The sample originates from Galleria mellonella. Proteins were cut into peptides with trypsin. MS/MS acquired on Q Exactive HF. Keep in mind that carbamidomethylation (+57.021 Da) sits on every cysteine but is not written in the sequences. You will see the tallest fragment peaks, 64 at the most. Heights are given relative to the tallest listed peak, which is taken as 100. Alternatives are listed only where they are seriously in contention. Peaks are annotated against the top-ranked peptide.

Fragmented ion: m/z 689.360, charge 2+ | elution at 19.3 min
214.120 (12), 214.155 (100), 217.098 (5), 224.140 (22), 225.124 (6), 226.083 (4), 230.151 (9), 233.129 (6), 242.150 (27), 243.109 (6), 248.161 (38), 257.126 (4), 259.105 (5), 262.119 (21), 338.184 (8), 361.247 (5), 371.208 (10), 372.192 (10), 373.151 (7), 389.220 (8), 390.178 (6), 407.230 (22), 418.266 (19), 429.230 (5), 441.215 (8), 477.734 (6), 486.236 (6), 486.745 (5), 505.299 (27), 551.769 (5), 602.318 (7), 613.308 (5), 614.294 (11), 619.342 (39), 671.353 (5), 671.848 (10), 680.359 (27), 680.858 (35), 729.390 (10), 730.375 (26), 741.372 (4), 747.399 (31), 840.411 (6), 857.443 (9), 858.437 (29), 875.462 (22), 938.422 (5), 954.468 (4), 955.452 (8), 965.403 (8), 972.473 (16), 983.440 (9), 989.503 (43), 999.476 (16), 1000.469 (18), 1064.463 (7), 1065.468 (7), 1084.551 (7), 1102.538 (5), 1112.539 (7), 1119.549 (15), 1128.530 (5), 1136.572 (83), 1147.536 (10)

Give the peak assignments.
248.161 y2 +TK
361.247 y3 +L
418.266 y4 +G
505.299 y5 +S
619.342 y6 +N
747.399 y7 +Q
875.462 y8 +Q
989.503 y9 +N
1136.572 y10 +F
242.150 b2 +QI
389.220 b3 +F
230.151 y2-H2O
602.318 y6-NH3
729.390 y7-H2O
730.375 y7-NH3
857.443 y8-H2O
858.437 y8-NH3
429.230 y8-H2O++
972.473 y9-NH3
486.745 y9-NH3++
1119.549 y10-NH3
224.140 b2-H2O
225.124 b2-NH3
371.208 b3-H2O
372.192 b3-NH3
486.236 b4-NH3
613.308 b5-H2O
614.294 b5-NH3
741.372 b6-H2O
214.155 a2
680.359 precursor-H2O++
243.109 NQ internal
257.126 QQ internal
259.105 NSG internal
262.119 FN internal
390.178 FNQ internal
680.858 precursor-H2O++ M+1

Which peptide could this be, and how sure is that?
QIFNQQNSGLTK
Confidence: 0.99

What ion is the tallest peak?
It is a2 at m/z 214.155: the first 2 residues (QI), charge 1+, minus CO.

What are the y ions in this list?
y2, y3, y4, y5, y6, y7, y8, y9 and y10.

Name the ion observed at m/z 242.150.
m/z: 242.150 | Ion: b2 | Description: the first 2 residues (QI), charge 1+

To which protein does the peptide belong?
Antichymotrypsin-2-like isoform X1 (LOC113522974, A0ABM3MQQ3), residues 311 to 322.